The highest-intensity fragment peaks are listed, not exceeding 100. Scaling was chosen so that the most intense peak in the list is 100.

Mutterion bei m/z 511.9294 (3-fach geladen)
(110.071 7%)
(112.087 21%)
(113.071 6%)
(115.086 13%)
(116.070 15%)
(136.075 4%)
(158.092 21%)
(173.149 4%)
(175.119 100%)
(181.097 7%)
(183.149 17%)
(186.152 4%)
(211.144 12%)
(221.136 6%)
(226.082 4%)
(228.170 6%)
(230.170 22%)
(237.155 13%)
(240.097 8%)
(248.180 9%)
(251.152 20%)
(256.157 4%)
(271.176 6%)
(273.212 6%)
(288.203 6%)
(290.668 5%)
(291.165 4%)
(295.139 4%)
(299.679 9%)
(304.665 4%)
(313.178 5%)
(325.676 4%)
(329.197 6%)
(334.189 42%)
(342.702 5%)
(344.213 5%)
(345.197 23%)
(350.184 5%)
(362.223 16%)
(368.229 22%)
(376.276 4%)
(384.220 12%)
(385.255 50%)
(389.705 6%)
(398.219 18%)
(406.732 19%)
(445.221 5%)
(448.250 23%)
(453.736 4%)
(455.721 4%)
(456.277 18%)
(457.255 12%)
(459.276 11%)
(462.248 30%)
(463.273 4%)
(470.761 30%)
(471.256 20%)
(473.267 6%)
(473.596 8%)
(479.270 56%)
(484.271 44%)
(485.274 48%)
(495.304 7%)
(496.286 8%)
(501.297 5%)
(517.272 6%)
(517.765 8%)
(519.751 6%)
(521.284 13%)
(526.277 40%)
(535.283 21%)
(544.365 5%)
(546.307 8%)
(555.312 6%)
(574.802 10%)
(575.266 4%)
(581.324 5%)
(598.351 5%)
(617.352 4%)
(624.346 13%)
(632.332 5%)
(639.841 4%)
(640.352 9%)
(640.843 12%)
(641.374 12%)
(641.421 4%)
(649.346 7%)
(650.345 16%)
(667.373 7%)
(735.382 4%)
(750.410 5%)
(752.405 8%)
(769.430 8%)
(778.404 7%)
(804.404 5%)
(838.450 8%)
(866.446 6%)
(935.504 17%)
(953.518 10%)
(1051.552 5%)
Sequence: (+229.16)-DRPS(+79.97)QQQPLR, near certain
Modified residues: a TMT 6/10/11-plex tag on the N-terminus and phosphorylation on S4; Chemical formula: C58[13C]4H106N20[15N]O22P; Calculated mass: 1532.7663 Da; Explained intensity: 55%; Bonds covered: 8 of 9; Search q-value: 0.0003; Source protein: Casein kinase I isoform gamma-1 (CSNK1G1, Q9HCP0); Location: 358-367; Precursor neutral mass: 1532.766 Da; Order not fixed by the main ion series: none
Assigned peaks: 175.119 [y1]; 479.270 [precursor-H3PO4 3+]; 385.255 [y3]; 484.271 [b2-NH3]; 334.189 [b4-H3PO4 2+]; 526.277 [b7-H3PO4 2+]; 462.248 [b6-H3PO4 2+]; 345.197 [b1]; 368.229 [y3-NH3]; 230.170 [tag ion]; 158.092 [y1-NH3]; 112.087 [imm R-NH3]; 251.152 [b2 2+]; 398.219 [b5-H3PO4 2+]; 935.504 [y8-H3PO4]; 183.149 [internal-PL-CO]; 624.346 [y5-NH3]; 211.144 [internal-PL]; 641.374 [y5]; 574.802 [b8-H3PO4 2+]; 299.679 [b3 2+]; 769.430 [y6]; 838.450 [y7-H3PO4]; 546.307 [y9-H3PO4 2+]; 496.286 [y4-NH3]; 752.405 [y6-NH3]; 495.304 [y4-H2O]; 667.373 [b4-H3PO4]; 288.203 [y2]; 271.176 [y2-NH3]; 501.297 [b2]; 1051.552 [b7-H3PO4]; 581.324 [b3-NH3]; 598.351 [b3]; 291.165 [b3-NH3 2+]; 575.266 [b7 2+]

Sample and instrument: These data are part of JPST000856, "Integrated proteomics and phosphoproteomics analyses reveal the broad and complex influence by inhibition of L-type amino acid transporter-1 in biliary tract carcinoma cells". Sample source (organism): Homo sapiens. Recorded for this sample: strain: KKU-055; material: biliary tract cancer cells; extract: IMAC phosphopeptide enrichment. Digestion: trypsin. Spectra from Q Exactive.